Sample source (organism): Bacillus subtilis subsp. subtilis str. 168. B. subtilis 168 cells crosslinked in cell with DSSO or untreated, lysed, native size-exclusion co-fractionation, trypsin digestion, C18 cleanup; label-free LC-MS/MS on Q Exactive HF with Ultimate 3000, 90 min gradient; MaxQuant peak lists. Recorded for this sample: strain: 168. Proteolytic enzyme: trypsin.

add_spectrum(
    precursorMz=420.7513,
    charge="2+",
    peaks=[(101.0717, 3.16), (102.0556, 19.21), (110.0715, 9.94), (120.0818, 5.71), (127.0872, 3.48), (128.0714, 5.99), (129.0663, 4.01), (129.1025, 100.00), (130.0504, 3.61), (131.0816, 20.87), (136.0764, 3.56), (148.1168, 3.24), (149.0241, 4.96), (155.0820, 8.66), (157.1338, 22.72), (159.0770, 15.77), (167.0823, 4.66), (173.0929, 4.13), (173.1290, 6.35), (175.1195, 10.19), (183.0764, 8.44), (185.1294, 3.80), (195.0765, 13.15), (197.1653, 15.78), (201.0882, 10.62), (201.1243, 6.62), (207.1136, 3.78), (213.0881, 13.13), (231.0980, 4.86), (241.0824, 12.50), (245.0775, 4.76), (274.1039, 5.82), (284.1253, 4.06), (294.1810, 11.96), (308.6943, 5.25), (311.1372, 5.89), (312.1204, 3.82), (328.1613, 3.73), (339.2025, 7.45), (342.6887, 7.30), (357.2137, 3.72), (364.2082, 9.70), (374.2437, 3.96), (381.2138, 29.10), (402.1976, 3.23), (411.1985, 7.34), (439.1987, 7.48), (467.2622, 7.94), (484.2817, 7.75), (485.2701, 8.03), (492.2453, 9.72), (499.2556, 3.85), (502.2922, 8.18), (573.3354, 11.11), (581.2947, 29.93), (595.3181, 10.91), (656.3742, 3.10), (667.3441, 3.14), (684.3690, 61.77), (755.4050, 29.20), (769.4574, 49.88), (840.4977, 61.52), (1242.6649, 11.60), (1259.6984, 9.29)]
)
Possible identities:
  AIT(-18.01)AQQVK	0.90
Formula: C37H65N11O11 | Calculated mass: 839.4865 Da | Mass error: +1.8 ppm | Protein match: Elongation factor Ts (tsf, P80700) | Position in protein: 2-9 | Neutral mass: 839.488 Da | Residues the ladder does not order: V7-K8
Matched peaks: 101.07 -> Q immonium; 129.10 -> y1-H2O; 157.13 -> a2; 185.13 -> b2; 339.20 -> b4; 357.21 -> y3-NH3; 374.24 -> y3; 467.26 -> b5; 485.27 -> y4-NH3; 573.34 -> y5; 595.32 -> b6; 656.37 -> y6; 769.46 -> y7; 840.50 -> precursor